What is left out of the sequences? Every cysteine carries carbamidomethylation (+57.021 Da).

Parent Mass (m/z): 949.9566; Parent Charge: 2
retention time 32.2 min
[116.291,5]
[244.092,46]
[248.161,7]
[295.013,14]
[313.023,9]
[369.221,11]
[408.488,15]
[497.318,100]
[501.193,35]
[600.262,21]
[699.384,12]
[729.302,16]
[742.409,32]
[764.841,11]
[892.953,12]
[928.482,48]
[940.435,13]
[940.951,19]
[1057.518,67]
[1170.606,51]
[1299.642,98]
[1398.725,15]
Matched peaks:
497.318	y4
928.482	y9
1057.518	y10 +E
1170.606	y11 +L
1299.642	y12 +E
1398.725	y13 +V
244.092	b2 +DQ
501.193	b4 +EQ
600.262	b5 +V
729.302	b6 +E
940.951	precursor-H2O++
Candidates:
* DQEQVELEGESSAPPRK [almost certain]
Molecular formula: C78H127N23O32; Mass error: -1.6 ppm; Intensity explained: 78%; Backbone bonds with an ion: 7 of 16; Protein's organism: Homo sapiens; Neutral mass: 1897.899 Da; Residues the ladder does not order: D1-Q2, E3-Q4, G9-A13, P14-K17

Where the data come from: Taxonomy: Homo sapiens. The proteins underwent trypsin digestion. Note that fragmentation was by HCD.